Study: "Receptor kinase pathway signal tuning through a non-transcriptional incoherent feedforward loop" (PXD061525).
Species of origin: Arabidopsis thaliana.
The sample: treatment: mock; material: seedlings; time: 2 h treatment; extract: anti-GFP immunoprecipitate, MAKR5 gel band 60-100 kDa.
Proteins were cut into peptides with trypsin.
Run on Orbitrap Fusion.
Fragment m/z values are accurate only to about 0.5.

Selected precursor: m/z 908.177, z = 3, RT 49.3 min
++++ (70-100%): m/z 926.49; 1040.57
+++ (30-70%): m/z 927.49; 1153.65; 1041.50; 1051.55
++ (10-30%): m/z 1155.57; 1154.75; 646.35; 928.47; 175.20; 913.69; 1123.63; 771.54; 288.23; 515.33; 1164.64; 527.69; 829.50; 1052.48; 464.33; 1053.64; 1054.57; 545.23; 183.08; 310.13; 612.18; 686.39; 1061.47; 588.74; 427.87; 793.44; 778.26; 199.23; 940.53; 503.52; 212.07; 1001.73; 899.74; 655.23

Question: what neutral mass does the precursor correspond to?
Mass (neutral) 2721.509 Da, computed as (m/z − 1.00728) × 3.

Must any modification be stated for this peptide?
None to report.

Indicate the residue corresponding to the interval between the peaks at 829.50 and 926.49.
Subtraction gives 96.99, which matches the residue mass of proline (P) (97.05).

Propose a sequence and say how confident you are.
LKSLEEAAAPLVSFLLNPNAVQELR 0.99

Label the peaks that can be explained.
y1 (175.20), y2 (288.23), y4 (545.23), y7 (829.50), y8 (926.49), y9 (1040.57), y10 (1153.65), b7 (771.54), b11 (1123.63), b12++ (612.18), b13-H2O++ (646.35), y8 isotope (927.49), y9 isotope (1041.50), y10 isotope (1154.75)

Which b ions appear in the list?
b7, b11 and b12.

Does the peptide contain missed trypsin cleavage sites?
It contains 1, located after K2.